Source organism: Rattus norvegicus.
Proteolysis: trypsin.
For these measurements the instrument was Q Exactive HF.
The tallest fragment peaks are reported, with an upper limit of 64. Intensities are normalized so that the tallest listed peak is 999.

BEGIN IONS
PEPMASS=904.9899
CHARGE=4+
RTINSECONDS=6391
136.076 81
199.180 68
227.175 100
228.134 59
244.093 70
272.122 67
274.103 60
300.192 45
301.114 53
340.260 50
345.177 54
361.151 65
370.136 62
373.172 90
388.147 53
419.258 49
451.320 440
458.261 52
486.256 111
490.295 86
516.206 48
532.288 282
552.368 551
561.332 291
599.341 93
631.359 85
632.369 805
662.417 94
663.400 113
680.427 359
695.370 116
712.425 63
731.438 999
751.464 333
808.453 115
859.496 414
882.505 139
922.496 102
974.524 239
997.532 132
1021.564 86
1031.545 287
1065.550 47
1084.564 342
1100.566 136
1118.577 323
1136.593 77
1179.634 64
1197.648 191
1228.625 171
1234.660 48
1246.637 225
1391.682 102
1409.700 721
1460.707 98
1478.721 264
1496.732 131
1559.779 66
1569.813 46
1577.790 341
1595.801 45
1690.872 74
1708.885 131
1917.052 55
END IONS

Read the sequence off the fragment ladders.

The neutral mass is 3615.930 Da for the 4+ precursor at m/z 904.9899.

y ions in order from the C-terminus, measured from water plus a proton (19.018):
y1 451.320: +432.302 = K(+304.21)
y2 552.368: +101.048 = T
y3 680.427: +128.059 = Q
y4 751.464: +71.037 = A
y5 882.505: +131.041 = M
y6 997.532: +115.027 = D
y7 1084.564: +87.032 = S
y8 1197.648: +113.084 = L/I
y(n) 1569.813: +372.165 = perhaps W + W
Last y ion to whole peptide (MH+): 2047.12 = an unresolved gap

Take a proton (1.007) as the start and read the b series from the N-terminus:
b1 419.258: +418.251 = N with the terminal +304.21
b2 490.295: +71.037 = A
b3 561.332: +71.037 = A
b4 632.369: +71.037 = A
b5 731.438: +99.069 = V
b6 859.496: +128.058 = Q
b7 974.524: +115.028 = D
b8 1031.545: +57.021 = G
b9 1118.577: +87.032 = S
b10 1246.637: +128.060 = Q
b11 1409.700: +163.063 = Y
b12 1496.732: +87.032 = S
b13 1595.801: +99.069 = V
b14 1708.885: +113.084 = L/I

Between the cleavages of b 1708.885 and y 1569.813, by the precursor mass: 339.25 = an unresolved gap

Putting the steps together: (+304.21)-NAAAVQDGSQYSVL[gap 339.25][gap 372.165]LSDMAQTK(+304.21). This is not a full sequence. I and L are not distinguished.

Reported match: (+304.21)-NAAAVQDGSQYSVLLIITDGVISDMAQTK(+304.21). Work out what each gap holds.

The gap of 339.25 is LII, calculated 339.252.
The gap of 372.165 is TDGV, calculated 372.164.
The peptide's calculated mass is 3615.932 Da.

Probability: 99%
What each peak is:
136.08,immonium Y
199.18,int(LL-CO)
227.18,int(LL)
228.13,int(VQ)
244.09,int(QD)
272.12,int(DGV)
274.10,int(TDG)
300.19,int(SVL)
301.11,int(QDG)
340.26,int(LLI)
373.17,int(TDGV)
388.15,int(QDGS)
419.26,b1
451.32,y1
490.30,b2
552.37,y2
561.33,b3
632.37,b4
662.42,y3-H2O
663.40,y3-NH3
680.43,y3
731.44,b5
751.46,y4
859.50,b6
882.51,y5
974.52,b7
997.53,y6
1031.55,b8
1084.56,y7
1100.57,b9-H2O
1118.58,b9
1179.63,y8-H2O
1197.65,y8
1228.63,b10-H2O
1246.64,b10
1391.68,b11-H2O
1409.70,b11
1478.72,b12-H2O
1496.73,b12
1569.81,y12
1577.79,b13-H2O
1595.80,b13
1690.87,b14-H2O
1708.89,b14
1917.05,b16-H2O
Looks chimeric with: (+304.21)-FDGALNVDLTEFQTNLVPYPR/3 at m/z 905.14, with y4 532.29, y5 631.36, b4 695.37, b5 808.45, b6 922.50, b7 1021.56, b8 1136.59, y10 1234.66